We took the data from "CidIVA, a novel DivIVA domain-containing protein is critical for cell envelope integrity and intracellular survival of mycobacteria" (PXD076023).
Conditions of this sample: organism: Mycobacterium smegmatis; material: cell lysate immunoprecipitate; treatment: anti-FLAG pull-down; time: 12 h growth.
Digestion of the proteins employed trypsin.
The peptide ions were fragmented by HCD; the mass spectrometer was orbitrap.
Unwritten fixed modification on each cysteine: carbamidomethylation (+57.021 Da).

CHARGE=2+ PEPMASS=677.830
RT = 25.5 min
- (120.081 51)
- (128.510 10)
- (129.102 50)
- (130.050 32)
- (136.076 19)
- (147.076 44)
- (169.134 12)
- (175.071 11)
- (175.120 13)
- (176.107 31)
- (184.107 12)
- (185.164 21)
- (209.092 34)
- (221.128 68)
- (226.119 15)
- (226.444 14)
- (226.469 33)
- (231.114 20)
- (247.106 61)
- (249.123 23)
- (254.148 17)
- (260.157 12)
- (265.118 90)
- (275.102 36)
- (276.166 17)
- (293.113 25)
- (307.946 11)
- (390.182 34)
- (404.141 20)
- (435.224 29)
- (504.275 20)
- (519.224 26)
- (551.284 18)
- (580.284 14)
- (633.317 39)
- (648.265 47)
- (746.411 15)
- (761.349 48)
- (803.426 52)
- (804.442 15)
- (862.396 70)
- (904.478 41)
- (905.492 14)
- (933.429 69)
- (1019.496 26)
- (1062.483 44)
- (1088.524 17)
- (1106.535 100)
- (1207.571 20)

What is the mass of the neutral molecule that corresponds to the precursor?
Multiplying (m/z − 1.00728) by 2 gives a neutral mass of 1353.645 Da.

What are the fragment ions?
175.120 = y(1)+ +R | 276.166 = y(2)+ +T | 504.275 = y(4)+ +VE | 633.317 = y(5)+ +E | 746.411 = y(6)+ +I | 803.426 = y(7)+ +G | 904.478 = y(8)+ +T | 1019.496 = y(9)+ +D | 1106.535 = y(10)+ +S | 1207.571 = y(11)+ +T | 249.123 = b(2)+ +FT | 1088.524 = y(10)-H2O+ | 231.114 = b(2)-H2O+ | 221.128 = a(2)+ | 120.081 = imm. F

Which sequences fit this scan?
FTSDTGIEVETR
How sure: 99%
Other possibilities: -

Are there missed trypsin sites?
Zero.

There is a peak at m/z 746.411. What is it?
The peak at m/z 746.411 belongs to y(6)+, i.e. the last 6 residues (IEVETR), charge 1+.